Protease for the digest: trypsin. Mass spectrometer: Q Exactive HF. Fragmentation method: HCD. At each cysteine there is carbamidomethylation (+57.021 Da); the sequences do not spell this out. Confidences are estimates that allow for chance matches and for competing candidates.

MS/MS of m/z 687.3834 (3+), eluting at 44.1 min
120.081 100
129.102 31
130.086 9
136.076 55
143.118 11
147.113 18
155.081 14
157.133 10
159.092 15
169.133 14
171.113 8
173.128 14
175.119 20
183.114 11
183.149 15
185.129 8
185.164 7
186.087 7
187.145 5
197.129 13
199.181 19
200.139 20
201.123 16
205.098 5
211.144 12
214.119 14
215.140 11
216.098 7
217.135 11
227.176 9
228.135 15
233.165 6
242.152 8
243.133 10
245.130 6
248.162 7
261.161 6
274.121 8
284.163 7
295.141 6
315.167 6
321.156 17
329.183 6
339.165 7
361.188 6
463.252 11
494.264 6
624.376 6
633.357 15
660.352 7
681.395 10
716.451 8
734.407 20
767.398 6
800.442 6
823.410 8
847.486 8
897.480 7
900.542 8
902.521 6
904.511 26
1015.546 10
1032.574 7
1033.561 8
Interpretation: QVSPVLGFSLQGLTGINTTK
Match confidence: 0.99
Other contenders: none in contention
Elemental formula: C92H154N24O29
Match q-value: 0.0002
Measured neutral mass: 2059.128 Da
Matched peaks:
- imm. F, 120.081
- y1-H2O, 129.102
- y1-NH3, 130.086
- y1, 147.113
- a2, 200.139
- b2, 228.135
- y2, 248.162
- VSP internal, 284.163
- b3, 315.167
- SLQ internal, 329.183
- y4, 463.252
- b5-NH3, 494.264
- b6, 624.376
- y6, 633.357
- b7, 681.395
- y7, 734.407
- y8, 847.486
- b9-H2O, 897.480
- y9, 904.511
- y10-NH3, 1015.546
- y10, 1032.574